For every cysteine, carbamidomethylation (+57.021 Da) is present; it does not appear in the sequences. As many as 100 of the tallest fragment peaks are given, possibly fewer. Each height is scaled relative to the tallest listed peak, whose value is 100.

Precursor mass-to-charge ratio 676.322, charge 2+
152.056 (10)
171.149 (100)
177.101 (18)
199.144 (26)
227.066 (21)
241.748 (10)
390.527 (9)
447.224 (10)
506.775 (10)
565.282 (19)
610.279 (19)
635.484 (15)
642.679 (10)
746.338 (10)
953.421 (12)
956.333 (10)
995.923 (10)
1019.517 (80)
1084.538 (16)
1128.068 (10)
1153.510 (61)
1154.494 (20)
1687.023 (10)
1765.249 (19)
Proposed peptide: VVAEDDLYGENK (0.90)
PTMs: none
Cleavages seen: 4 of 11
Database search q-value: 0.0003
Source protein: RRM domain-containing protein (rbmx-2, Q18318)
Measured neutral mass: 1350.629 Da
Fragment annotation: {"171.149": "a2", "199.144": "b2", "447.224": "y4", "610.279": "y5", "953.421": "y8", "1153.510": "y10"}

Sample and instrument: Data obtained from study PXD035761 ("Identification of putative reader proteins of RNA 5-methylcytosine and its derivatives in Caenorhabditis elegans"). The biological material was derived from Caenorhabditis elegans. RNA pulldown study to find proteins that read 5-methylcytosine (m5C) and its oxidised derivatives (hm5C, hm5Cm, f5C) in C. elegans. Biotinylated RNA baits carrying modified cytosines in single-strand, double-strand and loop contexts were incubated with whole-worm lysates from gravid adults, with beads-only and unmodified-C baits as controls, in biological triplicate. Sample conditions: material: whole worm lysate, RNA bait pulldown; time: gravid adult; medium: NGM plates with E. coli HB101. The digesting enzyme was trypsin. The spectra were recorded on Q Exactive. Multiply charged fragments may be listed at their singly charged m/z, since the data were charge-deconvoluted.